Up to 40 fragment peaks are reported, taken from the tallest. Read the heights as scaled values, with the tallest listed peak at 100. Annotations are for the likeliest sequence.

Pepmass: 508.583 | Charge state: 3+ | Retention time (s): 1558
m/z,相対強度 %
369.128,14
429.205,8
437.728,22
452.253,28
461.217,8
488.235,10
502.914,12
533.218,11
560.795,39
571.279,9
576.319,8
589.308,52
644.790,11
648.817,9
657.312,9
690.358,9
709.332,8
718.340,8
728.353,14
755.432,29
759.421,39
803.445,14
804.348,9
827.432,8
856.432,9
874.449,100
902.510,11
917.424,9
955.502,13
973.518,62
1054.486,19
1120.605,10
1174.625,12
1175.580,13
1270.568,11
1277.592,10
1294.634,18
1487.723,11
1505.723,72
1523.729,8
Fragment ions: y4 452.253 | y5 +H 589.308 | y7 +GL 759.421 | y8 +D 874.449 | y8++ 437.728 | y9 +V 973.518 | y10++ +F 560.795 | y11 +C[Propionamide] 1294.634 | y8-H2O 856.432 | y9-H2O 955.502 | b4-H2O 533.218 | b7-H2O 804.348 | b8-H2O 917.424 | b9-H2O 1054.486 | precursor-NH3+++ 502.914
Candidate peptides:
- QTC[Propionamide]FVDGLHFSAK, probability 0.90
Explained intensity: 57%
Cleavages seen: 7 of 12
Source protein: Isoamyl acetate-hydrolyzing esterase 1 (AM587_10006427, W2MNL8)
Protein positions: 184-196
Taxon: Phytophthora nicotianae
Neutral mass: 1522.727 Da
Stretches of unproven order: Q1-T2, G7-L8, F10-K13

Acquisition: The origin of the sample is Phytophthora nicotianae. Sample conditions: material: zoospore flagella membrane fraction; time: zoospore stage; medium: V8 liquid medium, then 2% water agar for 7 days, zoospores released in water; extract: membrane-enriched (Mem-PER), SDS-PAGE gel band in-gel tryptic digest. The proteins were cleaved with trypsin. Mass spectrometer: timsTOF Pro.